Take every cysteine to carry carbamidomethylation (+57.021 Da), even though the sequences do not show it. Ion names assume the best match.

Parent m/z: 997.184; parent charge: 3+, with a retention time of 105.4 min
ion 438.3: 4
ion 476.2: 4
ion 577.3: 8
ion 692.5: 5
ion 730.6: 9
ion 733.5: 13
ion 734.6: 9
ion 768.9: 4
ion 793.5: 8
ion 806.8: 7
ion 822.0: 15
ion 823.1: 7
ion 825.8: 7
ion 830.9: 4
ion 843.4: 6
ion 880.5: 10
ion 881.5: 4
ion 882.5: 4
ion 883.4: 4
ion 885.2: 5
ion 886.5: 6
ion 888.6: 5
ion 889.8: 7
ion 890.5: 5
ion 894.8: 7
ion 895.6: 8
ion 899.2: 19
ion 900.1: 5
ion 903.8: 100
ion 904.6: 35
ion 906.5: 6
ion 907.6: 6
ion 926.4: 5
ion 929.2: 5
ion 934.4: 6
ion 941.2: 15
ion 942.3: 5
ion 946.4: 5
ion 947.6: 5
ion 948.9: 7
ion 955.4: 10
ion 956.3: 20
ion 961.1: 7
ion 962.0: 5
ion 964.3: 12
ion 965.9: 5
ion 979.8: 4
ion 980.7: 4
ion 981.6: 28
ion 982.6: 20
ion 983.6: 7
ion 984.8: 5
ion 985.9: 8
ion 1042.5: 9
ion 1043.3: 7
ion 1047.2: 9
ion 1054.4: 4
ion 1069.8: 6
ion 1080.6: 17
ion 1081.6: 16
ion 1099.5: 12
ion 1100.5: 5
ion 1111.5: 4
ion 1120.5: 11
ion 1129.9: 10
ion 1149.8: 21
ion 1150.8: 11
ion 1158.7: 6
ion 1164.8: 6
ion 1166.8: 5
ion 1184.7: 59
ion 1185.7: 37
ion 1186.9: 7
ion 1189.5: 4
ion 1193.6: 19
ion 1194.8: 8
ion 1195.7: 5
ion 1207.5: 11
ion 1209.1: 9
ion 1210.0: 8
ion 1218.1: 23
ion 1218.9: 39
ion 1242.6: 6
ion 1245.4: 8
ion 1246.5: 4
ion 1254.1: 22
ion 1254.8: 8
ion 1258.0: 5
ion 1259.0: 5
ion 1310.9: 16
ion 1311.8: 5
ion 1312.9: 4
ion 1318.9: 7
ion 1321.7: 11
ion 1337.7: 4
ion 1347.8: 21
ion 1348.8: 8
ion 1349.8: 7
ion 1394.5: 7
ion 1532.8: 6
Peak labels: 476.2 = y_5; 577.3 = y_6; 733.5 = y_8; 880.5 = y_9; 981.6 = y_10; 1080.6 = y_11; 1193.6 = y_12; 1321.7 = y_13; 822.0 = y_16++; 903.8 = y_17++; 961.1 = y_18++; 1042.5 = y_19++; 1099.5 = y_20++; 1149.8 = y_21++; 1218.1 = y_22++; 1254.1 = y_23++; 692.5 = b_7; 793.5 = b_8; 906.5 = b_9; 1069.8 = b_10; 1184.7 = b_11; 1347.8 = b_12; 899.2 = b_16++; 955.4 = b_17++; 1207.5 = b_22++; 1209.1 = y_22-H2O++; 888.6 = b_9-H2O; 1120.5 = b_20-H2O++ or b_20-NH3++; 881.5 = y_9 iso1; 982.6 = y_10 iso1; 1185.7 = b_11 iso1; 1194.8 = y_12 iso1; 1348.8 = b_12 iso1
Top candidate: VASILAHTLYDYPSHQLVTFGVTGTNGK
Certainty: very strong, 99%
Not ruled out: none in contention
Elemental formula: C136H209N35O41
Calculated monoisotopic mass: 2988.5345 Da
Protein's organism: Staphylococcus aureus
Measured neutral mass: 2988.530 Da
Order taken from the database: V1-L5, P13-H15, G21-V22, G24-K28

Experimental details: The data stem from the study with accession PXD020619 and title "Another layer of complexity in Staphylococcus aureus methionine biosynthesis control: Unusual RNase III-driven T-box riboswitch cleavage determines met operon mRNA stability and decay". The sample was obtained from Staphylococcus aureus subsp. aureus str. Newman. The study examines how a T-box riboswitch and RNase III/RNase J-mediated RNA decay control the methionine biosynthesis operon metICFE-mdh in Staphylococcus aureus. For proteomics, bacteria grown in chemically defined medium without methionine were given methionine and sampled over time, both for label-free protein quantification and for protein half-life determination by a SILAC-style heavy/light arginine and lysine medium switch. Conditions of this sample: strain: Newman; material: cells; medium: chemically defined medium without methionine; treatment: methionine addition after methionine deprivation; dose: 10 mM methionine; time: 240 min after methionine addition; method: Orbitrap Elite, label-free. Digestion was done with trypsin. For these spectra the fragmentation method was CID. MS2 resolution: low (0.5 m/z tolerance).